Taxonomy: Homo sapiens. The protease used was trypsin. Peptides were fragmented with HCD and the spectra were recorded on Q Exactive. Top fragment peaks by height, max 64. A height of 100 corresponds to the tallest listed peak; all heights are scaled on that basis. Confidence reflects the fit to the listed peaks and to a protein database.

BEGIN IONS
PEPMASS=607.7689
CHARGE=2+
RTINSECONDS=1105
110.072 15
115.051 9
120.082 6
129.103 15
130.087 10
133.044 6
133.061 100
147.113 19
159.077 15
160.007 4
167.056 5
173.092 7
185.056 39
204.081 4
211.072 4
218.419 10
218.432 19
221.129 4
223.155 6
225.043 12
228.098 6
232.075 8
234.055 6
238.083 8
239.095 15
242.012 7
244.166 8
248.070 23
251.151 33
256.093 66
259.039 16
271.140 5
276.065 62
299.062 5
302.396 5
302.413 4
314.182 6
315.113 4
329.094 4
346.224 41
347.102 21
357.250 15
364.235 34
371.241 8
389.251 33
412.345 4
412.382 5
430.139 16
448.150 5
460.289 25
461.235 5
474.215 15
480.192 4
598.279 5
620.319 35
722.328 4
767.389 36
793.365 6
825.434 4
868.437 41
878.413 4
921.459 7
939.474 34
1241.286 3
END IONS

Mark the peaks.
imm. F	120.08
y1-H2O	129.10
y1-NH3	130.09
imm. C(cam)	133.04
y1	147.11
a2	248.07
b2	276.07
b3-H2O	329.09
b3	347.10
y2-H2O	371.24
y2	389.25
b4-H2O	430.14
b4	448.15
y3	460.29
y7-H2O(2+)	461.24
internal C(+57.02)AK(+114.04)	474.22
internal C(+57.02)ATF	480.19
y4	620.32
y5	767.39
y6	868.44
y7-H2O	921.46
y7	939.47

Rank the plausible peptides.
DC(+57.02)ATFC(+57.02)AK(+114.04)K
Posterior probability: 0.99
Other possibilities: none found

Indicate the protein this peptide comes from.
Protein CASP (CUX1, Q13948), residues 648 to 656.

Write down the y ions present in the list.
y1, y2, y3, y4, y5, y6 and y7.

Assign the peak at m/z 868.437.
Ion: y6. m/z: 868.437. Corresponds to the last 6 residues (TFCAKK), charge 1+.